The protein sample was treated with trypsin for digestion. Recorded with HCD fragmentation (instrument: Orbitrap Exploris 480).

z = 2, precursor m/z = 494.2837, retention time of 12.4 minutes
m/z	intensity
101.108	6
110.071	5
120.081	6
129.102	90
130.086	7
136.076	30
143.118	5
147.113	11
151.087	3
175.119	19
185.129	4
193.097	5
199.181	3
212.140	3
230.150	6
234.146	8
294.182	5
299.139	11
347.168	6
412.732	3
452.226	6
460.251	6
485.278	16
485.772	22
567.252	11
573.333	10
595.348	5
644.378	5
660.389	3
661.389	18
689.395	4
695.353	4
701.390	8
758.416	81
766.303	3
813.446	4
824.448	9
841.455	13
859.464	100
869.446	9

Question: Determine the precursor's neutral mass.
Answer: Subtract 1.00728 from the m/z and multiply the result by 2: 986.553 Da.

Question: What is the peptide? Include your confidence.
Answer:
* KTGGALLGDR, near certain

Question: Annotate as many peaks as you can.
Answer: 175.119 y1, 347.168 y3, 460.251 y4, 573.333 y5, 644.378 y6, 701.390 y7, 758.416 y8, 859.464 y9, 230.150 b2, 813.446 b9, 841.455 y9-H2O, 212.140 b2-H2O, 101.108 a1, 485.278 prec-H2O 2+, 485.772 prec-NH3 2+, 185.129 int(AL)